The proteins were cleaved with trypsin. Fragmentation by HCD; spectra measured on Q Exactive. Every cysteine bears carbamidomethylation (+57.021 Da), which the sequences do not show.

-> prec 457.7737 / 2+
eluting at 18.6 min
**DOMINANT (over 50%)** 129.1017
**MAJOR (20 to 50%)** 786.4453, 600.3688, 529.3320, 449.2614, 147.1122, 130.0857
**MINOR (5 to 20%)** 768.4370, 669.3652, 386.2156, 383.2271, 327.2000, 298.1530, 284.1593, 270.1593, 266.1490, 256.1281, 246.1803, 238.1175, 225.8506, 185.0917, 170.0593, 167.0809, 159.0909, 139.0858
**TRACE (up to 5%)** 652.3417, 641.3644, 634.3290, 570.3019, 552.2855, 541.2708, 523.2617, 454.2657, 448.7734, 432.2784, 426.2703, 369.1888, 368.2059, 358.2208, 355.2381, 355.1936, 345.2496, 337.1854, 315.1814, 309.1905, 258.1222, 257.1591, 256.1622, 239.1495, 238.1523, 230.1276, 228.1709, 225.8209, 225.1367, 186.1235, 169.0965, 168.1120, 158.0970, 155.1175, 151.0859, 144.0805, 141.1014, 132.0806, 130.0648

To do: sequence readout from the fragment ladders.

A precursor at m/z 457.7737 with charge 2+ means a neutral mass of 913.533 Da.

y fragments, read from the C-terminus, starting with one water and one proton (19.018):
y1 147.1122: +128.0944 = K
y2 246.1803: +99.0681 = V
y3 345.2496: +99.0693 = V
y4 432.2784: +87.0288 = S
y5 529.3320: +97.0536 = P
y6 600.3688: +71.0368 = A
y7 786.4453: +186.0765 = W
Going from the last y ion to the whole peptide (MH+): 128.09 = K

b ions read from the N-terminal end; the starting point is a proton (1.007):
b2 315.1814: +314.1741 = a gap that could be K + W
b3 386.2156: +71.0342 = A
b5 570.3019: +184.0863 = a gap that could be P + S
b6 669.3652: +99.0633 = V
b7 768.4370: +99.0718 = V
Taking water and the last b ion from MH+ leaves 128.09 = K

The matching peptide is KWAPSVVK; 913.539 Da is its calculated mass.

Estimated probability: 99%
Annotated peaks: 129.10: y1-H2O | 130.09: y1-NH3 | 141.10: AP-CO internal | 147.11: y1 | 159.09: imm W | 167.08: PS-H2O internal | 169.10: AP internal | 185.09: PS internal | 228.17: y2-H2O | 230.13: WA-CO internal | 238.12: APS-H2O internal | 246.18: y2 | 256.13: APS internal | 256.16: y5-H2O^2+ | 258.12: WA internal | 266.15: PSV-H2O internal | 284.16: PSV internal | 298.15: b2-NH3 | 315.18: b2 | 345.25: y3 | 355.19: APSV internal | 358.22: a3 | 368.21: b3-H2O | 369.19: b3-NH3 | 383.23: PSVV internal | 386.22: b3 | 432.28: y4 | 448.77: parent-H2O^2+ | 449.26: parent-NH3^2+ | 529.33: y5 | 552.29: b5-H2O | 570.30: b5 | 600.37: y6 | 652.34: b6-NH3 | 669.37: b6 | 768.44: b7 | 786.45: y7